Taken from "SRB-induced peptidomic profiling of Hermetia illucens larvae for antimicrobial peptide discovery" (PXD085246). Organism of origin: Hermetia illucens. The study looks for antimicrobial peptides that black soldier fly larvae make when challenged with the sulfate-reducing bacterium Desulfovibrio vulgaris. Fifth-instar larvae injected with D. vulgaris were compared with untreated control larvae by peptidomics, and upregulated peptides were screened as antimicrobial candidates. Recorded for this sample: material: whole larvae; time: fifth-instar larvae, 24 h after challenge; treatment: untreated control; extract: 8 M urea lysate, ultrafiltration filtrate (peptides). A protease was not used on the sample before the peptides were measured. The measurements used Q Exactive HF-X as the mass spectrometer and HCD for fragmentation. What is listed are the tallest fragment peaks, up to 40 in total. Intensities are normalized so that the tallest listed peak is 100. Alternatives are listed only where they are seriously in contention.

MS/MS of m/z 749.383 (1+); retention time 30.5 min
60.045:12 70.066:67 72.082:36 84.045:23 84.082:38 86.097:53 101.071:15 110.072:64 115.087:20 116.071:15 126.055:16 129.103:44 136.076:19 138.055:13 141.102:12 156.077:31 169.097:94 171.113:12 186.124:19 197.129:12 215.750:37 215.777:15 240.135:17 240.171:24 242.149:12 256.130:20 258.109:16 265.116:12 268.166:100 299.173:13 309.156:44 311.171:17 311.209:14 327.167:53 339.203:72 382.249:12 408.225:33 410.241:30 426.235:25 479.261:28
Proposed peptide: SAPAVAAY
Estimated probability: 90%
Mods: none; Explained intensity: 48%; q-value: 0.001; Order not shown by the fragments: S1-P3, A6-Y8
Peak annotations:
internal PAV: 268.166
internal APAV: 339.203
Imm-P: 70.066
b4: 327.167
b4-18: 309.156
Imm-V: 72.082
b5-18: 408.225
internal PAVAA: 410.241
b6-18: 479.261
b5: 426.235
b3: 256.130
Imm-Y: 136.076
internal APA: 240.135
a4: 299.173
a1: 60.045
internal AVA: 242.149